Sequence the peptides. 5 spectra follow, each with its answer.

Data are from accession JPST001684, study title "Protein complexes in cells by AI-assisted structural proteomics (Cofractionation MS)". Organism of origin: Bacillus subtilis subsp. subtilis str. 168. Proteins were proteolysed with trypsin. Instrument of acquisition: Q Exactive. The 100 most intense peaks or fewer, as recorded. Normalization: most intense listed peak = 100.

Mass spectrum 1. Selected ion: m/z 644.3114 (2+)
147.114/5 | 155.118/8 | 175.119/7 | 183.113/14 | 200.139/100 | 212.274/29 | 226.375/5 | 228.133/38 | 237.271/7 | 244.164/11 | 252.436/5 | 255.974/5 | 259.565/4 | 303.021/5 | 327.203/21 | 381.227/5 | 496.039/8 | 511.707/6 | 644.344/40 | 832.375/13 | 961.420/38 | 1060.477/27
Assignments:
mz,ion
147.114,y1 +K
244.164,y2 +P
381.227,y3 +H
832.375,y6 +YC[+71.0371]N
961.420,y7 +E
1060.477,y8 +V
228.133,b2 +NL
327.203,b3 +V
200.139,a2
Best candidate: NLVEYC[+71.0371]NHPK
Chance of being right: 90%
Alternatives: none

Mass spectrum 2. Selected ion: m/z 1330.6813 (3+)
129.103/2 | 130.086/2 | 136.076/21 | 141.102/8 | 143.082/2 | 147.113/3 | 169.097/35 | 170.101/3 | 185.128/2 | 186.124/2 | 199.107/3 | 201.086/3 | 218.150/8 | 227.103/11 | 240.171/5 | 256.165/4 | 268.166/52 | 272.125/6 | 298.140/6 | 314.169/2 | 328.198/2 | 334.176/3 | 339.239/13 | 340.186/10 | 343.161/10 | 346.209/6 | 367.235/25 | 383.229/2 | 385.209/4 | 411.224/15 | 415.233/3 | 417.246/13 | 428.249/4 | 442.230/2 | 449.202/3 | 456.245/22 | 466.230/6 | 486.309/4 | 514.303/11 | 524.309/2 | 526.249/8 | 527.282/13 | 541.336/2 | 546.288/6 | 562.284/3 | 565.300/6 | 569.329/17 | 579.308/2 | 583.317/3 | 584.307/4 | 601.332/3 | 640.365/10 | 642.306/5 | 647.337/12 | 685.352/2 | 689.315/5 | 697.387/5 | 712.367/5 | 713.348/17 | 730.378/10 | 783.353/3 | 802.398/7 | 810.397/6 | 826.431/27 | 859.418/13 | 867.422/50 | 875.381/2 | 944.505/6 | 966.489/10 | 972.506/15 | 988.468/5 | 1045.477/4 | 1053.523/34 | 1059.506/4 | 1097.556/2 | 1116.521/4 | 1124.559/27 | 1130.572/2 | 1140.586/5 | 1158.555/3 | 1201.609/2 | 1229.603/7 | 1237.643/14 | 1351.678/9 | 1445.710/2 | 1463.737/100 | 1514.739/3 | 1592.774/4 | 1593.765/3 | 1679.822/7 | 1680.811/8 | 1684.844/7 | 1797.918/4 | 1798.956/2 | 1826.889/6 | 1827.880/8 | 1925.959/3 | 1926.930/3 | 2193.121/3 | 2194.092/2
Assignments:
mz,ion
147.113,y1 +K
218.150,y2 +A
346.209,y3 +Q
417.246,y4 +A
546.288,y5 +E
647.337,y6 +T
810.397,y7 +Y
867.422,y8 +G
966.489,y9 +V
1053.523,y10 +S
1124.559,y11 +A
1237.643,y12 +L
1463.737,y14 +PE
1592.774,y15 +E
1679.822,y16 +S
1826.889,y17 +F
1925.959,y18 +V
2193.121,y21 +PAV
185.128,b2 +IA
256.165,b3 +A
385.209,b4 +E
456.245,b5 +A
569.329,b6 +I
640.365,b7 +A
697.387,b8 +G
826.431,b9 +E
1351.678,b14
1514.739,b15 +Y
1684.844,b17 +LG
1797.918,b18 +I
129.103,y1-H2O
130.086,y1-NH3
328.198,y3-H2O
428.249,a5
541.336,a6
141.102,PA-CO internal
143.082,AA internal
169.097,PA internal
199.107,EP-CO internal
201.086,AE internal
227.103,EP internal
268.166,GIP internal
272.125,AAE internal
298.140,EPA internal
314.169,EAI internal
334.176,YLG internal
340.186,PEL internal
343.161,AAEA internal
367.235,PAVV internal
411.224,PAEI internal
449.202,DYLG internal
514.303,PAVVF internal
526.249,PAEID internal
601.332,PAVVFS internal
689.315,PAEIDY internal
136.076,immonium Y
170.101,PA internal iso1
1593.765,y15 iso1
1827.880,y17 iso1
Best candidate: IAAEAIAGEPAEIDYLGIPAVVFSEPELASVGYTEAQAK
Chance of being right: 99%
Alternatives: none
Residues the ladder does not order: I1-A2, P10-D14, L16-G17, P19-V21, P26-E27

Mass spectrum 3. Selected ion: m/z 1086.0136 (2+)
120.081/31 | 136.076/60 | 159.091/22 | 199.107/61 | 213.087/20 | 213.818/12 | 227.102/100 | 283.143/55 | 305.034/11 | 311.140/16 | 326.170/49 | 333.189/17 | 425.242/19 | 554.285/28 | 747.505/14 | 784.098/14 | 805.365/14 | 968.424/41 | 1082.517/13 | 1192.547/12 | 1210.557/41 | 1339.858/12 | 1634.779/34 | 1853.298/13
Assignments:
mz,ion
333.189,y2 +WK
805.365,y6
968.424,y7 +Y
1210.557,y9 +EL
1634.779,y13
1192.547,y9-H2O
283.143,a2
199.107,PE-CO internal
213.087,PD internal
227.102,PE internal
326.170,PDL internal
120.081,immonium F
136.076,immonium Y
159.091,immonium W
Best candidate: YFPEPDLVELYIDDEWK
Chance of being right: 90%
Alternatives: none
Residues the ladder does not order: Y1-E4, P5-V8, E9-L10, I12-E15, W16-K17

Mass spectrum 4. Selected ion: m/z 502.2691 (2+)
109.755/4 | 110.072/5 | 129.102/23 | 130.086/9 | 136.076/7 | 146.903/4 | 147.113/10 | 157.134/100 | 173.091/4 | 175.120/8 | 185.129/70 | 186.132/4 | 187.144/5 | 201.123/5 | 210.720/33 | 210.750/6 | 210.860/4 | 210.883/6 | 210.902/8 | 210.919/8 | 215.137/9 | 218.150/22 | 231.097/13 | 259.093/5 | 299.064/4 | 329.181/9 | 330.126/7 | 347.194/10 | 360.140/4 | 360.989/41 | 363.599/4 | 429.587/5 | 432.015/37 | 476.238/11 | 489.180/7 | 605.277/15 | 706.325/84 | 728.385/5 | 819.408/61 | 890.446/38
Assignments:
mz,ion
147.113,y1 +K
218.150,y2 +A
347.194,y3 +E
476.238,y4 +E
605.277,y5 +E
706.325,y6 +T
819.408,y7 +I
890.446,y8 +A
185.129,b2 +LA
129.102,y1-H2O
130.086,y1-NH3
201.123,y2-NH3
329.181,y3-H2O
157.134,a2
187.144,IT-CO internal
215.137,IT internal
231.097,TE internal
259.093,EE internal
360.140,TEE internal
489.180,TEEE internal
186.132,b2 iso1
Best candidate: LAITEEEAK
Chance of being right: 99%
Alternatives: none
Residues the ladder does not order: none

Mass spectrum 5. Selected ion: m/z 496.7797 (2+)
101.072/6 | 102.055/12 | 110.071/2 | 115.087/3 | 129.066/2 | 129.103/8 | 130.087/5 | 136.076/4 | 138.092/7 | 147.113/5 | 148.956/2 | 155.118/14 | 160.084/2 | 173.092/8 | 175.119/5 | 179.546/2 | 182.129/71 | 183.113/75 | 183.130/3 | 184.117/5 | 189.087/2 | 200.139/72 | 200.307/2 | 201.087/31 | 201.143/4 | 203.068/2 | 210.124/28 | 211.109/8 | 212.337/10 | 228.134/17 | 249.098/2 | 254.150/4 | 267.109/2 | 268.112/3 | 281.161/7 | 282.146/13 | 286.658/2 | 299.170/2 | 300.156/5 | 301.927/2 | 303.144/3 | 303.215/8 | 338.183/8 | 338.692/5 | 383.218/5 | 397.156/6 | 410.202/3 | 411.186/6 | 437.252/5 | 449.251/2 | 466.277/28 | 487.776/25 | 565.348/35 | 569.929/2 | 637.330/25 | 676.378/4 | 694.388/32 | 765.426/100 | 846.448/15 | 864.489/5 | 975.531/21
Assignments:
mz,ion
147.113,y1 +K
303.215,y2 +R
466.277,y3 +Y
565.348,y4 +V
694.388,y5 +E
765.426,y6 +A
383.218,y6++
864.489,y7 +V
228.134,b2 +QV
299.170,b3 +A
846.448,b7
129.103,y1-H2O
130.087,y1-NH3
449.251,y3-NH3
676.378,y5-H2O
338.692,y5-H2O++
210.124,b2-H2O
211.109,b2-NH3
281.161,b3-H2O
282.146,b3-NH3
410.202,b4-H2O
411.186,b4-NH3
101.072,a1
200.139,a2
487.776,precursor-H2O++
173.092,AE-CO internal
201.087,AE internal
300.156,VAE internal
102.055,immonium E
136.076,immonium Y
201.143,a2 iso1
Best candidate: QVAEVYRK
Chance of being right: 99%
Alternatives: none
Residues the ladder does not order: none